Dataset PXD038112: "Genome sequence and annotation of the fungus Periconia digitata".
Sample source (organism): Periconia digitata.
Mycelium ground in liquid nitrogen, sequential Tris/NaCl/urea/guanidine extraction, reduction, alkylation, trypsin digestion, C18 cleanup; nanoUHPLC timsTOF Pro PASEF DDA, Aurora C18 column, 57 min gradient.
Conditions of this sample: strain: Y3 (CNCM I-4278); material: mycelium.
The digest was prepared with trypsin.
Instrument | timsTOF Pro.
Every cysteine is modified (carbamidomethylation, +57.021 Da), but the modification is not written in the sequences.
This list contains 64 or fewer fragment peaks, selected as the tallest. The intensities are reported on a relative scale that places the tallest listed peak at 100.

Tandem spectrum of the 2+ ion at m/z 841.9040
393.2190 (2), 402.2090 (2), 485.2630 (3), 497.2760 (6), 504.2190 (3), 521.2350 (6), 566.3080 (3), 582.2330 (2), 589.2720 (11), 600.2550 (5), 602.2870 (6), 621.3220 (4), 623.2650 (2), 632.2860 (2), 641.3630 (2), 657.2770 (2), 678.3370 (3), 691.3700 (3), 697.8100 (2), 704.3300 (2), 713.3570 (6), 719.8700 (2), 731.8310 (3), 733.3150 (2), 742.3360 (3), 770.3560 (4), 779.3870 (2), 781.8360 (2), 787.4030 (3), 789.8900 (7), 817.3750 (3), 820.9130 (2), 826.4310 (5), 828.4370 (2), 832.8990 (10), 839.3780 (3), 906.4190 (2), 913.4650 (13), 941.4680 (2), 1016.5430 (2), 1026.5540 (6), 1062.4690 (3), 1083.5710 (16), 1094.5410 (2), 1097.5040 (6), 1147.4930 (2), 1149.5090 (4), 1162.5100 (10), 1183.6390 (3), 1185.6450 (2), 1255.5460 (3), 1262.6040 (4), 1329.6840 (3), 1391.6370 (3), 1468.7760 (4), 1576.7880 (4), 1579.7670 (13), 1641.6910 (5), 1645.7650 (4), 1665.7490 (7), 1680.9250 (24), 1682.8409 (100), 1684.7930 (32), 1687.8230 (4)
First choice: DEGQGLGLSLSEPQPR
ID confidence: highly likely, 90%
Organism: Periconia digitata
Precursor neutral mass: 1681.793 Da
Order taken from the database: D1-E2, Q4-L6, S11-E12, P13-R16
Matched peaks:
- y(4), 497.2760
- b(6), 600.2550
- b(7), 657.2770
- y(13)^2, 691.3700
- y(6), 713.3570
- y(14)^2, 719.8700
- b(8), 770.3560
- y(7), 826.4310
- p-H2O^2, 832.8990
- b(9)-H2O, 839.3780
- y(8), 913.4650
- y(9), 1026.5540
- y(10), 1083.5710
Likely interfering peptide: YTGVLSGTSLDPGEMR (2+, m/z 841.90): y(5) 589.2720, b(6) 621.3220, b(7) 678.3370, b(8) 779.3870, y(7) 817.3750, y(11) 1149.5090